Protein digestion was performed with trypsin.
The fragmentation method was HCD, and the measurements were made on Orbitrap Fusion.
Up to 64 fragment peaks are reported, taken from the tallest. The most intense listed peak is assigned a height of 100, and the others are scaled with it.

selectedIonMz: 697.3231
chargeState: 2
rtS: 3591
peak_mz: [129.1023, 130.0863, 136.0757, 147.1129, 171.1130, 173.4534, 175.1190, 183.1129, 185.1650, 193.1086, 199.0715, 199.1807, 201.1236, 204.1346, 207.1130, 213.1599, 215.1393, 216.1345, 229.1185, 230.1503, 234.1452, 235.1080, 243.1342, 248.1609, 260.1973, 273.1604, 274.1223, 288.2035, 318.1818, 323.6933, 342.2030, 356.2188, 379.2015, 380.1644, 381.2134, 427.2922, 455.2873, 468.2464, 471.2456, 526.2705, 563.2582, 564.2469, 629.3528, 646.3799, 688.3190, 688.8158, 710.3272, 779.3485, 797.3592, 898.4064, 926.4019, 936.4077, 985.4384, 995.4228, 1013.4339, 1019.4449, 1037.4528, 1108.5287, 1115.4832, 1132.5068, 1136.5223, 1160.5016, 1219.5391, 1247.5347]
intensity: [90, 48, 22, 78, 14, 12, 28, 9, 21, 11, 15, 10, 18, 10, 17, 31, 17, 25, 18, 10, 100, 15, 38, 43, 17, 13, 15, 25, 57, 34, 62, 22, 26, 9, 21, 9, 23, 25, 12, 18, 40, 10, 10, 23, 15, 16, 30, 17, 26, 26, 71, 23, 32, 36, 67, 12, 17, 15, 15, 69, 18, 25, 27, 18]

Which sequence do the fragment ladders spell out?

From precursor m/z 697.3231 and charge 2+, the neutral mass comes to 1392.632 Da.

Reading the y ions from the C-terminus, with water plus a proton (19.018) as the start:
y1 147.1129: +128.0951 = K
y2 234.1452: +87.0323 = S
y3 381.2134: +147.0682 = F
y4 468.2464: +87.0330 = S
The gap from the last y ion to the whole peptide (MH+) is 925.39, which corresponds to a gap that this step does not resolve

b ions in order from the N-terminus, measured from a proton (1.007):
b 563.2582: +562.2509 = a gap that this step does not resolve
b 710.3272: +147.0690 = F
b 797.3592: +87.0320 = S
b 926.4019: +129.0427 = E
b 1013.4339: +87.0320 = S
b 1160.5016: +147.0677 = F
b 1247.5347: +87.0331 = S
Subtracting water and the last b ion from MH+: 128.09 = K

Sequence with mass gaps: [gap 562.2509]FSESFSK.

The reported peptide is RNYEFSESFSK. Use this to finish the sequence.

RNYE accounts for the 562.2509 gap (calc. 562.250).
Calculated mass 1392.631 Da; observed 1392.632 Da.

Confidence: high
Peaks accounted for: y1+ (147.1129), y2+ (234.1452), y3+ (381.2134), y4+ (468.2464), b4+ (563.2582), b5+ (710.3272), b6+ (797.3592), b7+ (926.4019), b8+ (1013.4339), b9+ (1160.5016), b10+ (1247.5347), y1-H2O+ (129.1023), y1-NH3+ (130.0863), y2-H2O+ (216.1345), y10-H2O+ (1219.5391), b6-H2O+ (779.3485), b8-H2O+ (995.4228), a7+ (898.4064), a8+ (985.4384), a9+ (1132.5068), parent-H2O++ (688.3190), parent-NH3++ (688.8158), int. FS-CO (207.1130), int. FS (235.1080), Imm-Y (136.0757)